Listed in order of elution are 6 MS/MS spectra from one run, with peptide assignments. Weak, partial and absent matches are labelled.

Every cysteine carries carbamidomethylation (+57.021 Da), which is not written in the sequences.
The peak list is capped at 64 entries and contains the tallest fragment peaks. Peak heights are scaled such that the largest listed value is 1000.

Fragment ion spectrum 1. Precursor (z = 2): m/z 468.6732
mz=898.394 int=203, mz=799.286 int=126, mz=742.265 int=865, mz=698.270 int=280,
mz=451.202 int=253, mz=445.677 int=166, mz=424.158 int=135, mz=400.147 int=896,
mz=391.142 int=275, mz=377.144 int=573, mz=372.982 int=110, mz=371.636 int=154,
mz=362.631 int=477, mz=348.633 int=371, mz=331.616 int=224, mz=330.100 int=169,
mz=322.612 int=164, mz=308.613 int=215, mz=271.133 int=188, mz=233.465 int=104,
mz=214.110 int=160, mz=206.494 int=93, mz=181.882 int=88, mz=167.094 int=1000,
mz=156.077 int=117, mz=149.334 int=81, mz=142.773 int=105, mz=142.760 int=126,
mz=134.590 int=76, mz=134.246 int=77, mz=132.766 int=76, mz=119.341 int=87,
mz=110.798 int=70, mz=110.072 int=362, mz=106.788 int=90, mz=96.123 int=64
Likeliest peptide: unassigned
Neutral mass: 935.332 Da

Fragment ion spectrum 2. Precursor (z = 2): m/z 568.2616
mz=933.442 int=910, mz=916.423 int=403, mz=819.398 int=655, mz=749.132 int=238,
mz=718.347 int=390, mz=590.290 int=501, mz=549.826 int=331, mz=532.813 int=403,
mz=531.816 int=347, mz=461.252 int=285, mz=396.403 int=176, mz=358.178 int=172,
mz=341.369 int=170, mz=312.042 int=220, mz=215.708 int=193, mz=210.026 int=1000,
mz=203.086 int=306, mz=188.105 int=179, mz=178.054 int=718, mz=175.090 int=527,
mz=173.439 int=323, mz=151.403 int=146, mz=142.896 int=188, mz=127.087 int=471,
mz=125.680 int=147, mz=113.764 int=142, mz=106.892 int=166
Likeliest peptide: AMNTQENATR - 99%
Molecular formula: C43H74N16O18S
Matched intensity: 41%
Neutral mass: 1134.509 Da
Peak annotations: a2+ 175.090, b2+ 203.086, y4+ 461.252, y5+ 590.290, y6+ 718.347, y7+ 819.398, y8-NH3+ 916.423, y8+ 933.442

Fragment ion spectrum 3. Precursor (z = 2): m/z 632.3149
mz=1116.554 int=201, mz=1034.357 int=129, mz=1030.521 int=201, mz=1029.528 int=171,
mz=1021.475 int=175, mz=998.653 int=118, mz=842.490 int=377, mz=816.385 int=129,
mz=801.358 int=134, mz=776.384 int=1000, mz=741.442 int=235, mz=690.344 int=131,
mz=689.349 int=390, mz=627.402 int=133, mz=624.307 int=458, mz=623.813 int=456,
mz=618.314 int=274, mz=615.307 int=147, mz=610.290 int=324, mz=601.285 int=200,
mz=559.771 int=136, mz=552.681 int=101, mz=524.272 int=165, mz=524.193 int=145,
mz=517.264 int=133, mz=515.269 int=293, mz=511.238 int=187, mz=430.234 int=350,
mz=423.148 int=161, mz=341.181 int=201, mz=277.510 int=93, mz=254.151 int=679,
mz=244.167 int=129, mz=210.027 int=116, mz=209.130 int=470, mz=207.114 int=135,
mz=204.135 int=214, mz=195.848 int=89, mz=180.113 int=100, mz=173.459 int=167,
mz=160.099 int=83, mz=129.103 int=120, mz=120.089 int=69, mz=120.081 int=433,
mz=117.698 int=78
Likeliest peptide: no reliable match
Neutral mass: 1262.615 Da

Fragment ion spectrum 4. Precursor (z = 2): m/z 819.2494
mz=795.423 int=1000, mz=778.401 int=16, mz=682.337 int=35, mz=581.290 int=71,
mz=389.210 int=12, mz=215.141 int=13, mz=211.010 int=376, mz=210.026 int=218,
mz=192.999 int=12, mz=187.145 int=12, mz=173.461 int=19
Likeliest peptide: unidentified
Neutral mass: 1636.484 Da

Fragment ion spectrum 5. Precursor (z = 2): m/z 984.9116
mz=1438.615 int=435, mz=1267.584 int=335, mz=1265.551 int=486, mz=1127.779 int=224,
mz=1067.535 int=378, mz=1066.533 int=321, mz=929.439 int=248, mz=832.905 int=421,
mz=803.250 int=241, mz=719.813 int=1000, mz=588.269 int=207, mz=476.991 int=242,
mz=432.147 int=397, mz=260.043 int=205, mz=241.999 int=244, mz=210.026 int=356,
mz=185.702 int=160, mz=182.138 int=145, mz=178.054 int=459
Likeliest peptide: [Acetyl]-MEEVPHDCPGADSAQAGR - 60%
Neutral mass: 1967.809 Da
Peak annotations: b3+ 432.147, y14++ 719.813, y10+ 929.439, y14+ 1438.615

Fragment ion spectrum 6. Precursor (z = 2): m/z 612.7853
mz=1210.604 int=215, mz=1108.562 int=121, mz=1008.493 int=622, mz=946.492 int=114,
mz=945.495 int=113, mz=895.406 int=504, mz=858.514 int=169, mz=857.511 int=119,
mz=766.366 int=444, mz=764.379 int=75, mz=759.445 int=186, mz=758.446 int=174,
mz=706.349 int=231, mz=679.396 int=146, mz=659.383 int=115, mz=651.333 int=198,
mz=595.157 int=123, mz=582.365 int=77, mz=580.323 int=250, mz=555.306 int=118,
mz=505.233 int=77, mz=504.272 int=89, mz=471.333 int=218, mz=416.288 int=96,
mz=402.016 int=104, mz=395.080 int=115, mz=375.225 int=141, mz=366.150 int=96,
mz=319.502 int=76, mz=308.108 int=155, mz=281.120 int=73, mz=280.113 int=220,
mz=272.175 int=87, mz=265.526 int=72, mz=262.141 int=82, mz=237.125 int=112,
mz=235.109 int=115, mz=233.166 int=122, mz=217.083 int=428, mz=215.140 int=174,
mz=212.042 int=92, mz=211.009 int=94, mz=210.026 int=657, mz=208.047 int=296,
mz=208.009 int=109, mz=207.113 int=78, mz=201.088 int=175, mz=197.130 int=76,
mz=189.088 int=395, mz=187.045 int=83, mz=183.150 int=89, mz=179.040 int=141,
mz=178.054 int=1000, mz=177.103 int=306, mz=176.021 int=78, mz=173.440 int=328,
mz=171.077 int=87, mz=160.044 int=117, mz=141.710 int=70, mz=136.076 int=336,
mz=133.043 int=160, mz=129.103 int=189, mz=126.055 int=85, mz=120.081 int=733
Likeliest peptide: SELEDFELDK - 99%
Molecular formula: C53H81N11O22
Matched intensity: 31%
Neutral mass: 1223.556 Da
Peak annotations: Imm-F 120.081, y1-H2O+ 129.103, a2+ 189.088, b2+ 217.083, y2+ 262.141, y3+ 375.225, y4+ 504.272, LEDF internal 505.233, y5+ 651.333, y6+ 766.366, y7+ 895.406, y8+ 1008.493

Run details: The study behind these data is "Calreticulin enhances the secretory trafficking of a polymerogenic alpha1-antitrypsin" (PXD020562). Sample organism: Homo sapiens. Experimental condition: strain: Huh7.5; material: hepatoma cells; treatment: transfected with eYFP-ATZ; extract: GFP-Trap pull-down of eYFP-ATZ. The protease used was trypsin. Peptides were fragmented with HCD.